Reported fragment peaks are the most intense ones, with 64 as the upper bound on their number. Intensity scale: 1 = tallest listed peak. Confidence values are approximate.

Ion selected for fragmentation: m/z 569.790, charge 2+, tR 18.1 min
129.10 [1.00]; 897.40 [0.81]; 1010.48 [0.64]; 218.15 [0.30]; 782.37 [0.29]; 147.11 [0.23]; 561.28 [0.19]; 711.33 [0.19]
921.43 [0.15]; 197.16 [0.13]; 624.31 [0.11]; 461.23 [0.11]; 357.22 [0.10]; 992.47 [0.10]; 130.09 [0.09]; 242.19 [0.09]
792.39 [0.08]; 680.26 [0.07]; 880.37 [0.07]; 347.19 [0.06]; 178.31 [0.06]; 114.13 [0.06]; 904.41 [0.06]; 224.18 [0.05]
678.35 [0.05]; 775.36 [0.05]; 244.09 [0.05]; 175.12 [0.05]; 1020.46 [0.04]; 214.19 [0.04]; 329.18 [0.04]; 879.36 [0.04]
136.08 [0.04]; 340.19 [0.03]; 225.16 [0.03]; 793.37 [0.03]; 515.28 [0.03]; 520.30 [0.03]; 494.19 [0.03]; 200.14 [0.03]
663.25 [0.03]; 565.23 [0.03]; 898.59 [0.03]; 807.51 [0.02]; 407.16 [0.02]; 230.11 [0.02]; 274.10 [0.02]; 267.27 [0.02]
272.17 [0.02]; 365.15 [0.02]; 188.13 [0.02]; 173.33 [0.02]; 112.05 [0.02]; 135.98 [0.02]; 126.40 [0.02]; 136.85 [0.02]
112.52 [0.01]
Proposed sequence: KLDASYNEAK, probability 99%
Calculated monoisotopic mass: 1137.5666 Da
Bonds covered: 9 of 9
Residues whose order the peaks leave open: none
Explained peaks:
129.10 [1.00] = y1-H2O; 897.40 [0.81] = y8; 1010.48 [0.64] = y9; 218.15 [0.30] = y2; 782.37 [0.29] = y7; 147.11 [0.23] = y1; 561.28 [0.19] = precursor-NH3 2+; 711.33 [0.19] = y6
921.43 [0.15] = b8; 197.16 [0.13] = n/a; 624.31 [0.11] = y5; 461.23 [0.11] = y4; 357.22 [0.10] = b3; 992.47 [0.10] = b9; 130.09 [0.09] = y1-NH3; 242.19 [0.09] = b2
792.39 [0.08] = b7; 680.26 [0.07] = n/a; 880.37 [0.07] = y8-NH3; 347.19 [0.06] = y3; 178.31 [0.06] = n/a; 114.13 [0.06] = n/a; 904.41 [0.06] = b8-NH3; 224.18 [0.05] = b2-H2O
678.35 [0.05] = b6; 775.36 [0.05] = b7-NH3; 244.09 [0.05] = internal-NE; 175.12 [0.05] = n/a; 1020.46 [0.04] = n/a; 214.19 [0.04] = a2; 329.18 [0.04] = y3-H2O; 879.36 [0.04] = n/a
136.08 [0.04] = Imm-Y; 340.19 [0.03] = b3-NH3; 225.16 [0.03] = b2-NH3; 793.37 [0.03] = n/a; 515.28 [0.03] = b5; 520.30 [0.03] = n/a; 494.19 [0.03] = internal-SYNE; 200.14 [0.03] = y2-H2O
663.25 [0.03] = n/a; 565.23 [0.03] = n/a; 898.59 [0.03] = n/a; 807.51 [0.02] = n/a; 407.16 [0.02] = internal-YNE; 230.11 [0.02] = n/a; 274.10 [0.02] = n/a; 267.27 [0.02] = n/a
272.17 [0.02] = n/a; 365.15 [0.02] = internal-SYN; 188.13 [0.02] = n/a; 173.33 [0.02] = n/a; 112.05 [0.02] = n/a; 135.98 [0.02] = n/a; 126.40 [0.02] = n/a; 136.85 [0.02] = n/a
112.52 [0.01] = n/a

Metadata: The sample comes from Arabidopsis thaliana. The study searched for regulators of the meiotic recombinase DMC1 stability in Arabidopsis by anti-FLAG immunoprecipitation-mass spectrometry of DMC1-FLAG transgenic plants, with empty-vector (FLAG) plants used to remove background interactors. Candidate interactors were analysed for GO enrichment and DMC1 ubiquitination sites were mapped. Recorded for this sample: treatment: anti-FLAG immunoprecipitation. Proteins were cut into peptides with trypsin. Acquisition details: instrument Orbitrap Fusion Lumos, fragmentation HCD.